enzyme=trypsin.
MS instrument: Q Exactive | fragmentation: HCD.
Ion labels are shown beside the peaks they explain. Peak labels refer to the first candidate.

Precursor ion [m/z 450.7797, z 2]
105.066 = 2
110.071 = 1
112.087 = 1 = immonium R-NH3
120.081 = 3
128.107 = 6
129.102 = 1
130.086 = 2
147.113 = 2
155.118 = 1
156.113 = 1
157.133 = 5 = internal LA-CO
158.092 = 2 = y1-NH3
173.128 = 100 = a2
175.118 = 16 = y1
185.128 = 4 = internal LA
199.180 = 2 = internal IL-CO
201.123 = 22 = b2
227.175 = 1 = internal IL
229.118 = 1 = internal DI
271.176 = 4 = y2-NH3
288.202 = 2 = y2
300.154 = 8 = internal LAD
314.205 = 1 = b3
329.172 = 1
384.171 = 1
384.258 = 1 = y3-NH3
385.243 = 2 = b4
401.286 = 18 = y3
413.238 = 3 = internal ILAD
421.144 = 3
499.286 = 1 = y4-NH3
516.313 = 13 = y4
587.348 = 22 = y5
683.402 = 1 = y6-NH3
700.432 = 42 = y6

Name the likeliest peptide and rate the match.
SILADILR
Confidence: 0.99
Other possibilities: nothing close

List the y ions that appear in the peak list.
y1, y2, y3, y4, y5 and y6.